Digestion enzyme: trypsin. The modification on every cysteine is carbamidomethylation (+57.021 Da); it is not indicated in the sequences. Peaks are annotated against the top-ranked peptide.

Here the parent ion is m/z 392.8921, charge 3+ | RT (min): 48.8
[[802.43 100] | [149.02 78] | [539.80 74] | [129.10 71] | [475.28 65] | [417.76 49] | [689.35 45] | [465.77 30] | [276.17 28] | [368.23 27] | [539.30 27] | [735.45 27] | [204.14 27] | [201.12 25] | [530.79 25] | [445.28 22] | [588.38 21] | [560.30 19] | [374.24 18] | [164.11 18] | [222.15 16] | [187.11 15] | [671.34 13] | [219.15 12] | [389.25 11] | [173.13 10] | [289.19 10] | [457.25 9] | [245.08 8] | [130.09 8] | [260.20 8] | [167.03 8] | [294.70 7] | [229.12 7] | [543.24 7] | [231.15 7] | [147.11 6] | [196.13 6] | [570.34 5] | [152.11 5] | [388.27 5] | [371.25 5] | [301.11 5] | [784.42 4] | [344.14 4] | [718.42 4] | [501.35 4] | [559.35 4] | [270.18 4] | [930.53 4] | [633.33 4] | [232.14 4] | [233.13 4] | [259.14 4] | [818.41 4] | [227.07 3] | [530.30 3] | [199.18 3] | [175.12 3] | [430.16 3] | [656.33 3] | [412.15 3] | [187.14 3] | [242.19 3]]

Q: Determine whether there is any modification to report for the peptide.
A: None to report.

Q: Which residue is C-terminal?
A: K = lysine.

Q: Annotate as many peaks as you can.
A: y1+ +K at 147.11, y2+ +L at 260.20, y4+ +GQ at 445.28, y5+ +D at 560.30, y6+ +E at 689.35, y7+ +I at 802.43, y8+ +K at 930.53, y8++ at 465.77, y9++ +F at 539.30, y1-H2O+ at 129.10, y1-NH3+ at 130.09, y2-H2O+ at 242.19, y6-H2O+ at 671.34, y7-H2O+ at 784.42, y8-NH3++ at 457.25, y9-H2O++ at 530.30, y9-NH3++ at 530.79, a2+ at 219.15, int(DGQ) at 301.11, int(FKI) at 389.25, int(EDGQ) at 430.16

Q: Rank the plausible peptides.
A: VFKIEDGQLK (confidence 99%)

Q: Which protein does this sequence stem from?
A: Branched-chain amino acid ABC transporter,periplasmic amino acid-binding protein (cbdbA896, A0A916KMG3), residues 398 to 407.

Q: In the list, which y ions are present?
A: y1, y2, y4, y5, y6, y7, y8 and y9.